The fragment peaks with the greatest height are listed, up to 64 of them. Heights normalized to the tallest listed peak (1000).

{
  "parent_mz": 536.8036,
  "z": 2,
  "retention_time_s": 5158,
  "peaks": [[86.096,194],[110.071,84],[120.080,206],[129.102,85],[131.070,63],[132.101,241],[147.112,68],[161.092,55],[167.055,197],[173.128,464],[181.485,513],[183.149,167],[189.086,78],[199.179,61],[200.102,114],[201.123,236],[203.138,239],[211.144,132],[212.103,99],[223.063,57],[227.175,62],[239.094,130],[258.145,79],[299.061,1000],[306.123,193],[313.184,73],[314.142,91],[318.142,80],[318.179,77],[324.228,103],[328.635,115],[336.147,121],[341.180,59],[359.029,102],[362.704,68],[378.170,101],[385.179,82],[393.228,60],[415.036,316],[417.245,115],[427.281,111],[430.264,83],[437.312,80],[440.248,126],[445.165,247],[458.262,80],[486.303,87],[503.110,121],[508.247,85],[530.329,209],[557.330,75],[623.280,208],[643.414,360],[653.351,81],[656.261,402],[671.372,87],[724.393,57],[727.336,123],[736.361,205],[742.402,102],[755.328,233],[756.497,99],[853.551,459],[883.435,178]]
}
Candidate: SLTGVVNAQAL (almost certain, 99%)
Modified residues: none
Elemental formula: C46H81N13O16
Calculated monoisotopic mass: 1071.5924 Da
Intensity explained: 21%
Bond coverage: 7 of 10
Protein match: D-3-phosphoglycerate dehydrogenase (PHGDH, O43175)
Protein's organism: Homo sapiens
Precursor neutral mass: 1071.593 Da
Residues the ladder does not order: S1-L2, T3-V5
Interpreted peaks: 86.096: Imm-L/I; 132.101: y1+; 173.128: a2+; 201.123: b2+; 203.138: y2+; 313.184: y3-H2O+; 341.180: b4-H2O+; 430.264: a5+; 440.248: b5-H2O+; 458.262: b5+; 557.330: b6+; 671.372: b7+; 724.393: b8-H2O+; 742.402: b8+

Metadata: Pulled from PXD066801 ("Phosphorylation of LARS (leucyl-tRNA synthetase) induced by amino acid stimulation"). Sample origin: Homo sapiens. Sample details: strain: HEK293T; material: cells; genotype: overexpression of FLAG-tagged LARS; extract: anti-FLAG affinity purification, in-gel digest of LARS band. Proteolytic enzyme: trypsin. The spectra were recorded on Orbitrap Eclipse.